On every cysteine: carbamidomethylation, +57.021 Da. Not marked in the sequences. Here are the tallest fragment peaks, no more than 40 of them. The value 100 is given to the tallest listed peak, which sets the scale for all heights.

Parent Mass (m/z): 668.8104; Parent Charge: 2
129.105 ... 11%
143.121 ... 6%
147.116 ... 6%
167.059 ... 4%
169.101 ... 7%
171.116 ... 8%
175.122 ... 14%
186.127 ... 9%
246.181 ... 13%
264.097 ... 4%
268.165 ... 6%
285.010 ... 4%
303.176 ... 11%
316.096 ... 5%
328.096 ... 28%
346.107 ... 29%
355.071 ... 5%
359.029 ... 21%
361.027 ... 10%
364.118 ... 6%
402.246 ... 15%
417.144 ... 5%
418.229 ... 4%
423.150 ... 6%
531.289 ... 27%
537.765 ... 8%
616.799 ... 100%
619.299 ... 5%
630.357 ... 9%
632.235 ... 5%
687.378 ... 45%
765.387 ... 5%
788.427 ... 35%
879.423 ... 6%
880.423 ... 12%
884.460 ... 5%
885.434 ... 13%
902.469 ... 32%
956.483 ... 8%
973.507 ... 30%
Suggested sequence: ESM[Oxidation]ANTGVEVQR
Conf.: 0.99
Precursor mass error: -2.0 ppm; Intensity explained: 45%; Cleavages seen: 8 of 11; Stretches of unproven order: E1-M3, Q11-R12
What each peak is: 303.176 (y2), 346.107 (b3-18), 364.118 (b3), 402.246 (y3), 417.144 (b4-18), 531.289 (y4), 630.357 (y5), 632.235 (b6-18), 687.378 (y6), 788.427 (y7), 884.460 (y8-18), 902.469 (y8), 956.483 (y9-17), 973.507 (y9)

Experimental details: Cleavage enzyme: trypsin. Acquisition details: instrument Q Exactive Plus, fragmentation HCD.